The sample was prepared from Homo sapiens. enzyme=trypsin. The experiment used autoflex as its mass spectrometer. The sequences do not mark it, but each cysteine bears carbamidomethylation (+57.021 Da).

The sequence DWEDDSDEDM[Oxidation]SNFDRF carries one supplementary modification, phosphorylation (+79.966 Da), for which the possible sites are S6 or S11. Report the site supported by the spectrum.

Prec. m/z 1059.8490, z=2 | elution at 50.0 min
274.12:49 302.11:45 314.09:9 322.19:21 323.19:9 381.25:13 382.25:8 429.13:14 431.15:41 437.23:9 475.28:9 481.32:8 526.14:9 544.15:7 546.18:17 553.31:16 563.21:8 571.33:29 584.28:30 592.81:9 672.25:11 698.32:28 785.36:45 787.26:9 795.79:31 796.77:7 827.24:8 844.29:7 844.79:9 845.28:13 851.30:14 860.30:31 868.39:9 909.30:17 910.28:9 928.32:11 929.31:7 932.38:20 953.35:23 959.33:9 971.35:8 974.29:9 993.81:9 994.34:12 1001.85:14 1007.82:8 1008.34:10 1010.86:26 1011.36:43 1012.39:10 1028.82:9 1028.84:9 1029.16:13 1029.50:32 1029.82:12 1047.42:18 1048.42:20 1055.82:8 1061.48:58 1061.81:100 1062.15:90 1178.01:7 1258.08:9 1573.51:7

The ions y(6) at 785.36, y(7) at 932.38 and y(8) at 1047.42 fit S6 and not S11. Modified at S6: DWEDDS[Phospho]DEDM[Oxidation]SNFDRF.

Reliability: 99%
Ions assigned:
| m/z | ion |
|---|---|
| 274.12 | a(2) |
| 302.11 | b(2) |
| 322.19 | y(2) |
| 431.15 | b(3) |
| 546.18 | b(4) |
| 584.28 | y(4) |
| 698.32 | y(5) |
| 785.36 | y(6) |
| 787.26 | y(12) 2+ |
| 795.79 | y(13)-H3PO4 2+ |
| 860.30 | y(14)-H3PO4 2+ |
| 868.39 | y(7)-CH4SO |
| 909.30 | y(14) 2+ |
| 928.32 | b(15)-H3PO4 2+ |
| 932.38 | y(7) |
| 953.35 | y(15)-H3PO4 2+ |
| 974.29 | b(8)-H3PO4 |
| 993.81 | y(15)-NH3 2+ |
| 1010.86 | precursor-H3PO4 2+ |
| 1011.36 | precursor-H3PO4 2+ isotope |
| 1047.42 | y(8) |
| 1048.42 | y(8) isotope |
| 1573.51 | y(12) |